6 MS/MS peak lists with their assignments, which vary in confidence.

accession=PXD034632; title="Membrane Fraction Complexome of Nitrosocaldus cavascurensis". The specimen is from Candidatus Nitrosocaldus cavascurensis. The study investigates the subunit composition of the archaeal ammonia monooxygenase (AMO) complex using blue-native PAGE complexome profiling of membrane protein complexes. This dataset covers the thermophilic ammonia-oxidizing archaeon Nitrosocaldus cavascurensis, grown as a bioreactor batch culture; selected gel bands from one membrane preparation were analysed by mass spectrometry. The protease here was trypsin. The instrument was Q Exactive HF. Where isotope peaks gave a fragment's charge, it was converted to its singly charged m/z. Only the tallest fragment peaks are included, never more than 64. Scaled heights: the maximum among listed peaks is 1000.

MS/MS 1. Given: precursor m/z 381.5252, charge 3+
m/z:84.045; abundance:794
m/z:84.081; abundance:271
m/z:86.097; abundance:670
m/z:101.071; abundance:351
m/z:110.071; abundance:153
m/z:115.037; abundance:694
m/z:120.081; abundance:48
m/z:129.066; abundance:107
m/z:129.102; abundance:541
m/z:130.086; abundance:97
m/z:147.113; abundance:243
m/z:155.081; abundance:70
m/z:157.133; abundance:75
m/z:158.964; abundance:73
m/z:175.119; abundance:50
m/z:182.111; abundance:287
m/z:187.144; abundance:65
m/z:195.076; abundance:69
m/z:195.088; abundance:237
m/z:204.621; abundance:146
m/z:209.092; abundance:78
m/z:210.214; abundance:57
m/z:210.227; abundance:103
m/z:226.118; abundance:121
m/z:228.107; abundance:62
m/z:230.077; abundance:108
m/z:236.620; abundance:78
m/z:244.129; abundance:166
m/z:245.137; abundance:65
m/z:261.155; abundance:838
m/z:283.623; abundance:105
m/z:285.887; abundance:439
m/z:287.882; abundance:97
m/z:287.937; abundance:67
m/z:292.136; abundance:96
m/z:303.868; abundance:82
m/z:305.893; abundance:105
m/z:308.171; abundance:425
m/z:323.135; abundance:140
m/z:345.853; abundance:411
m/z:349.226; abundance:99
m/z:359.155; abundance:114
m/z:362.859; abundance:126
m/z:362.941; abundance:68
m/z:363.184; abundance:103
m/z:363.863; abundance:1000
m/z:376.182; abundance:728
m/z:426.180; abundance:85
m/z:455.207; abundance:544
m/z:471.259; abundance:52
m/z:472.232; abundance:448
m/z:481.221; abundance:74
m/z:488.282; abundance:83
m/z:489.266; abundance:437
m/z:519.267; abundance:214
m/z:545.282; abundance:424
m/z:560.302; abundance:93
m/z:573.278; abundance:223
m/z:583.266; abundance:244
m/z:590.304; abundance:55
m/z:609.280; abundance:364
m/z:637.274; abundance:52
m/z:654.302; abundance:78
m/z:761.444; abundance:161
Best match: GHLM[Oxidation]QALN[Deamidated]NK, 0.95
Theoretical neutral mass: 1141.5550 Da
Cleavages seen: 8 of 9
Fragment assignments: 147.113: y1, 261.155: y2, 376.182: y3, 489.266: y4, 245.137: y4^2+, 560.302: y5, 195.088: b2, 308.171: b3, 455.207: b4, 228.107: b4^2+, 583.266: b5, 292.136: b5^2+, 654.302: b6, 129.102: y1-18, 130.086: y1-17, 244.129: y2-17, 359.155: y3-17, 471.259: y4-18, 236.620: y4-17^2+, 519.267: b5-64, 283.623: b5-17^2+, 590.304: b6-64, 637.274: b6-17, 230.077: int(N[Deamidated]N), 84.045: immonium Q-17, 84.081: immonium K-17, 86.097: immonium L/I, 101.071: immonium Q, 110.071: immonium H

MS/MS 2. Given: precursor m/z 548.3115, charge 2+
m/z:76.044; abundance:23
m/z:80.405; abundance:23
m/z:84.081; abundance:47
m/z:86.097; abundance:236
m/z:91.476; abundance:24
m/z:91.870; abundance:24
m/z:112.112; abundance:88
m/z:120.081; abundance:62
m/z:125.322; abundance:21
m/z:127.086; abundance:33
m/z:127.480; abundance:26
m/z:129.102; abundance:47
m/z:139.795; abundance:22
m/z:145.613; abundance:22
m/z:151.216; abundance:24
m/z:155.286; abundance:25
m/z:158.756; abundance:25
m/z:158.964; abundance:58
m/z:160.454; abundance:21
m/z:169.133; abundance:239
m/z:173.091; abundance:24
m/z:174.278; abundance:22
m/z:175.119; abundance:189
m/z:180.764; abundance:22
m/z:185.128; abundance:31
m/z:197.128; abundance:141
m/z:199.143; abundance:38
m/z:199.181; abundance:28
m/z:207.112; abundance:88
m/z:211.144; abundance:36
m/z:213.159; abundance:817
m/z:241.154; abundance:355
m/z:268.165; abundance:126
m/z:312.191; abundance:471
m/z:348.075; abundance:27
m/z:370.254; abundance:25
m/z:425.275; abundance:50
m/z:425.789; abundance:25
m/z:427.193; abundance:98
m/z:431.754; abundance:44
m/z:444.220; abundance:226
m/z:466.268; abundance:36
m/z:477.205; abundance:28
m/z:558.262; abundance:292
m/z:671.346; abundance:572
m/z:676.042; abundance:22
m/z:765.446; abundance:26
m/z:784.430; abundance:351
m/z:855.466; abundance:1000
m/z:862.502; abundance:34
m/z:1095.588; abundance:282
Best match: [Delta:H(2)C(2)]-TLAILNPGDR, 0.85
Theoretical neutral mass: 1094.6084 Da
Cleavages seen: 6 of 9
Fragment assignments: 175.119: y1, 444.220: y4, 558.262: y5, 671.346: y6, 784.430: y7, 855.466: y8, 241.154: b2, 312.191: b3, 425.275: b4, 427.193: y4-17, 213.159: a2, 185.128: int(LA), 86.097: immonium L/I

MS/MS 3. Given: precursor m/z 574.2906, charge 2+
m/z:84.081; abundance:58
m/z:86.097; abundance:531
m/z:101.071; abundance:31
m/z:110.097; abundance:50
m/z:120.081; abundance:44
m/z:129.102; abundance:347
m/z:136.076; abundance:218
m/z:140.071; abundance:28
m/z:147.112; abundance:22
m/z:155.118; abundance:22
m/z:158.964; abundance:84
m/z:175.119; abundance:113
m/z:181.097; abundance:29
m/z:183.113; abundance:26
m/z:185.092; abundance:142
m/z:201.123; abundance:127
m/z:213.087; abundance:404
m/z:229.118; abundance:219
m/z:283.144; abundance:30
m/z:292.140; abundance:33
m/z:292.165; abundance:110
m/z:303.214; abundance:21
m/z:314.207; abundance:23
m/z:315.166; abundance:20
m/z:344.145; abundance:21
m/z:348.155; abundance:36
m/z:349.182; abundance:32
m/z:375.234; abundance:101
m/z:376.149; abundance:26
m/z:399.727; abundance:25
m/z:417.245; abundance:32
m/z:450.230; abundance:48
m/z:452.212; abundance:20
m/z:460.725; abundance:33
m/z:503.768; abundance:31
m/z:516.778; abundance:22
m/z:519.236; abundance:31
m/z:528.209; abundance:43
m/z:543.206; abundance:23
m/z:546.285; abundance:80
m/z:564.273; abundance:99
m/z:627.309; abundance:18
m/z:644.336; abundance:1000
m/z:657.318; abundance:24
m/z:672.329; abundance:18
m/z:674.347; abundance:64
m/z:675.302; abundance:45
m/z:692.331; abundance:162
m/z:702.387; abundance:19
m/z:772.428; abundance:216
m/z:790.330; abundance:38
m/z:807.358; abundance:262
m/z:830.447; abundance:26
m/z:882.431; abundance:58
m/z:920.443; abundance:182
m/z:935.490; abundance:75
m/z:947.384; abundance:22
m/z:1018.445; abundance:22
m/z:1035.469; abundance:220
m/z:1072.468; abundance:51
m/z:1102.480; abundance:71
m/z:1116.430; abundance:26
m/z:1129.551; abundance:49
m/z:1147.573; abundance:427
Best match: [Delta:H(2)C(2)]-DAYKPGDSIR, 0.75
Fragment assignments: 175.119: y1, 375.234: y3, 644.336: y6, 772.428: y7, 935.490: y8, 503.768: y9^2+, 213.087: b2, 376.149: b3, 627.309: y6-17, 185.092: a2, 348.155: a3, 1147.573: prec, 183.113: int(SI-18), 201.123: int(SI), 292.165: int(YK), 84.081: immonium K-17, 86.097: immonium L/I, 136.076: immonium Y

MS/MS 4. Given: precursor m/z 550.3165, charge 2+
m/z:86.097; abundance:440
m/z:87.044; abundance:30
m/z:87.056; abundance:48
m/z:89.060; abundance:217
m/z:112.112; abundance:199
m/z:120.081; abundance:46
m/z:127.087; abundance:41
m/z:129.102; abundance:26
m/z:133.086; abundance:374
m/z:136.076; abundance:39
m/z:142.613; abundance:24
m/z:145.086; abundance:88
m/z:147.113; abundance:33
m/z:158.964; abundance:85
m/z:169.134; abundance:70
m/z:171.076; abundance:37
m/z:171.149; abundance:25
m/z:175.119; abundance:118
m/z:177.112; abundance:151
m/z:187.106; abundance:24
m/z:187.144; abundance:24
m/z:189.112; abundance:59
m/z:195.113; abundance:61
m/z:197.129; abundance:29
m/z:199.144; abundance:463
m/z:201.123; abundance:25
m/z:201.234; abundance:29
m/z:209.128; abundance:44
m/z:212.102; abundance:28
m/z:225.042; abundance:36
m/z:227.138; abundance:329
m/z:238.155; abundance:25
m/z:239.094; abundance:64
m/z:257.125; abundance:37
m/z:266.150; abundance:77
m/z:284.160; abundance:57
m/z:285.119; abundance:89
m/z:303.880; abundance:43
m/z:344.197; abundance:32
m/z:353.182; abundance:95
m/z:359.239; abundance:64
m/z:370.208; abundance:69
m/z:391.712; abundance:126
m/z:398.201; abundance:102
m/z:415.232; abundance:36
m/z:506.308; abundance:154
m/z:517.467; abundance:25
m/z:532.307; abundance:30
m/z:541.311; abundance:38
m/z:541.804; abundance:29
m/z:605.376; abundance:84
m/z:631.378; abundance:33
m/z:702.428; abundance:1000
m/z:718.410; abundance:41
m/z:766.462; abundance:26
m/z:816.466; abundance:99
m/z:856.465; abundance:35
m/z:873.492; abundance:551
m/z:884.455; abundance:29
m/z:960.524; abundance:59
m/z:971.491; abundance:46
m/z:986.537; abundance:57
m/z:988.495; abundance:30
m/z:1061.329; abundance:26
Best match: [Delta:H(2)C(2)]-ISGNPVFALR, 0.80
Fragment assignments: 175.119: y1, 359.239: y3, 506.308: y4, 605.376: y5, 702.428: y6, 816.466: y7, 873.492: y8, 960.524: y9, 227.138: b2, 284.160: b3, 398.201: b4, 856.465: y8-17, 209.128: b2-18, 266.150: b3-18, 112.112: a1, 199.144: a2, 370.208: a4, 541.311: prec-18^2+, 541.804: prec-17^2+, 169.134: int(PV-28), 197.129: int(PV), 212.102: int(NP), 344.197: int(PVF), 415.232: int(PVFA), 86.097: immonium L/I, 87.056: immonium N, 120.081: immonium F

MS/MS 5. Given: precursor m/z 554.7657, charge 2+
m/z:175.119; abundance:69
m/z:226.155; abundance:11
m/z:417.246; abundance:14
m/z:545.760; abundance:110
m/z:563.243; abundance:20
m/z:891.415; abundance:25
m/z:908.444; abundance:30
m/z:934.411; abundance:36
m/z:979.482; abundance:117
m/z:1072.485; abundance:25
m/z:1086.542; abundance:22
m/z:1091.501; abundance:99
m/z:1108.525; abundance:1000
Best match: unassigned

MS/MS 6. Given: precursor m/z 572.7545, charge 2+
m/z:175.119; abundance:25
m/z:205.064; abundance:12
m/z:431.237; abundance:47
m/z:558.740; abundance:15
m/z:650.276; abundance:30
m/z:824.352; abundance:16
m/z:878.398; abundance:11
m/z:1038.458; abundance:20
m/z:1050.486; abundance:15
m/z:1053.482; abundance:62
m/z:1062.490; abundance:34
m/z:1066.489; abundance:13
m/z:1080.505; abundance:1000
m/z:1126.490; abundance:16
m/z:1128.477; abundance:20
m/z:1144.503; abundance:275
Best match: GM[Oxidation]VSVSDANAR with a sodium ion in place of a proton (+21.982 Da) (unlocalised), 0.40
Fragment assignments: 175.119: y1, 431.237: y4, 205.064: b2, 824.352: y8-17, 650.276: b7-64, 1144.503: prec